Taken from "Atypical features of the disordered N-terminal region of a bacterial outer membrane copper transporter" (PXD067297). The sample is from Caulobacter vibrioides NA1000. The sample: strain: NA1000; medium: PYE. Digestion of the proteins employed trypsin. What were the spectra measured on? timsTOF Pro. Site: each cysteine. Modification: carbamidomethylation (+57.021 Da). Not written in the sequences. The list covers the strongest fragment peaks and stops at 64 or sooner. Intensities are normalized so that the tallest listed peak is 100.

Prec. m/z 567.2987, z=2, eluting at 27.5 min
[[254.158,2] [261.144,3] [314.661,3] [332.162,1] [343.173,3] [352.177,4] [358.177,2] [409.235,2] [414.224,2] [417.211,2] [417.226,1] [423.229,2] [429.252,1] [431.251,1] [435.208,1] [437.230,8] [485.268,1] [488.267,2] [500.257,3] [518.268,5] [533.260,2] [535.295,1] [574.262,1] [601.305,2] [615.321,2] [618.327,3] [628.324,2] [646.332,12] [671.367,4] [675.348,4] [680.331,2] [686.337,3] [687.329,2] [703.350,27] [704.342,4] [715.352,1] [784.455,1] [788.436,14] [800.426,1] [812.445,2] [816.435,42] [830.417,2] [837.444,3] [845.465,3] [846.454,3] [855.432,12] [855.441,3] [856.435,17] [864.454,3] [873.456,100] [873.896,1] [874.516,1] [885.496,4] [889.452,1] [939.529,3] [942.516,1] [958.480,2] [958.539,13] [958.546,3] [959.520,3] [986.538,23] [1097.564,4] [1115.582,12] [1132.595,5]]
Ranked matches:
* RPYTQGLGLE, probability 0.99
Precursor error: -4.3 ppm
Intensity explained: 71%
Bond coverage: 8 of 9
Measured neutral mass: 1132.583 Da
Peptide ends: one end was not made by the enzyme
Order taken from the database: R1-P2
Assigned peaks:
261.144 y2
431.251 y4
488.267 y5
254.158 b2
417.226 b3
518.268 b4
646.332 b5
703.350 b6
352.177 b6++
816.435 b7
873.456 b8
437.230 b8++
986.538 b9
500.257 b4-H2O
628.324 b5-H2O
314.661 b5-H2O++
686.337 b6-NH3
343.173 b6-H2O++
855.441 b8-H2O
856.435 b8-NH3
485.268 b9-NH3++
788.436 a7
845.465 a8
958.546 a9